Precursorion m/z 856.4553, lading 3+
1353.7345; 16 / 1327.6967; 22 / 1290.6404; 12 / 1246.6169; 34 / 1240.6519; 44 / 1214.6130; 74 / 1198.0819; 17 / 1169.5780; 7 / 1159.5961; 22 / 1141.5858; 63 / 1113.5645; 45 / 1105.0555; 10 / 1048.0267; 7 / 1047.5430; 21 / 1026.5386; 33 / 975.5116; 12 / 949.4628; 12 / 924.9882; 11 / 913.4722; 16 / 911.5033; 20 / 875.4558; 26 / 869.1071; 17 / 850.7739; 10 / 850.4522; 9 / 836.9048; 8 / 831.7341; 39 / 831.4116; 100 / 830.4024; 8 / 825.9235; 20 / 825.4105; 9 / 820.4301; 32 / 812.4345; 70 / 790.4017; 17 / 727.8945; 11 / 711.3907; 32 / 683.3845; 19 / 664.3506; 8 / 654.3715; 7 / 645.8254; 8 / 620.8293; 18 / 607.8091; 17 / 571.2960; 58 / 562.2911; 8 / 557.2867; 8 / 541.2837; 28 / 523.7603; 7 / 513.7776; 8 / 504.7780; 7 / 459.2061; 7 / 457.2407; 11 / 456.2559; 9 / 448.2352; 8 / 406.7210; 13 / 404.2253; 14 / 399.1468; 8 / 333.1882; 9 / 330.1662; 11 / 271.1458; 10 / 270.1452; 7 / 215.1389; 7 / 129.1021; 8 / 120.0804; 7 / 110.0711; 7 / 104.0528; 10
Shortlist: {"ELRNAVETLDVITSDVTGIHATGR": "99%"}
Precursor mass error: +3.5 ppm
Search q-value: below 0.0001
Observed mass: 2566.344 Da
Fragment annotation: 110.0711 (Imm-H), 215.1389 (a2), 271.1458 (y5 2+), 330.1662 (int VET), 333.1882 (y3), 404.2253 (y4), 406.7210 (b7 2+), 448.2352 (b8-H2O 2+), 456.2559 (y9 2+), 457.2407 (b8 2+), 459.2061 (int ETLD), 504.7780 (b9-H2O 2+), 513.7776 (b9 2+), 541.2837 (y5), 557.2867 (y11 2+), 562.2911 (b10-H2O 2+), 571.2960 (b10 2+), 607.8091 (y12 2+), 620.8293 (b11 2+), 654.3715 (y6), 664.3506 (y13 2+), 683.3845 (b6), 711.3907 (y7), 727.8945 (b13 2+), 850.4522 (precursor-H2O 3+), 850.7739 (precursor-NH3 3+), 911.5033 (y9), 913.4722 (b8), 1113.5645 (y11), 1141.5858 (b10), 1159.5961 (b22-H2O 2+), 1214.6130 (y12), 1240.6519 (b11), 1327.6967 (y13), 1353.7345 (b12)

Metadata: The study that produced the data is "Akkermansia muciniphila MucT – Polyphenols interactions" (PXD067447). Species of origin: Akkermansia muciniphila ATCC BAA-835. The sample: strain: MucT (ATCC BAA-835); material: cells; medium: basal medium; treatment: vehicle control; time: 12 h. enzyme=trypsin. MS/MS on Orbitrap Exploris 480, fragmentation by HCD.